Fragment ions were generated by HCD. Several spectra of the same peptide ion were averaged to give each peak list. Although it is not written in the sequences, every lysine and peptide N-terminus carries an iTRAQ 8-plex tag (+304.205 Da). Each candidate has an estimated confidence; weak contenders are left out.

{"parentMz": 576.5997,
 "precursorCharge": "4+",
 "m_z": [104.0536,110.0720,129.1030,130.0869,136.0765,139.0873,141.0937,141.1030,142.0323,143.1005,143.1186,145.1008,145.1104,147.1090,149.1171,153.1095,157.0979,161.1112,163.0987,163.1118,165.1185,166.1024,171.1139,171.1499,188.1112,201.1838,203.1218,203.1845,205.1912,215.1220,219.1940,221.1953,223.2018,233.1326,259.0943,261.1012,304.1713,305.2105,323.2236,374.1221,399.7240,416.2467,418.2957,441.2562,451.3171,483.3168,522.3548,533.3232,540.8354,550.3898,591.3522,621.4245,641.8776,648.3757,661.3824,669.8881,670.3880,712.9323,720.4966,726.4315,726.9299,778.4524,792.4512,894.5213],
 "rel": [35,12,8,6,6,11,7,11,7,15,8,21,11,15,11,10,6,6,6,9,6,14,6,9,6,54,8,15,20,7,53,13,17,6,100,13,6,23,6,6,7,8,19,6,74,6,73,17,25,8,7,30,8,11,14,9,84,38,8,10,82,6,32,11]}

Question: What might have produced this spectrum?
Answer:
  LDKDTTGLMVVAK - confident, 99%

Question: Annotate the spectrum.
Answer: y1 (451.3171); y2 (522.3548); y3 (621.4245); y4 (720.4966); y10²⁺ (669.8881); b1 (418.2957); b2 (533.3232); b3²⁺ (483.3168); b4²⁺ (540.8354); b5²⁺ (591.3522); b6²⁺ (641.8776); b7²⁺ (670.3880); b8²⁺ (726.9299); b9²⁺ (792.4512); b7-H2O²⁺ (661.3824); int. GL-CO (143.1186); int. GL (171.1139); immonium M (104.0536); cleaved tag (305.2105)

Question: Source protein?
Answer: Ribosomal large subunit pseudouridine synthase D (rluD, P33643), residues 138 to 150.

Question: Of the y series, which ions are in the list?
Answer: y1, y2, y3, y4 and y10.

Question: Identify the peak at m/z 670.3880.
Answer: The peak at m/z 670.3880 is assigned to b7²⁺, which represents the first 7 residues (LDKDTTG), charge 2+.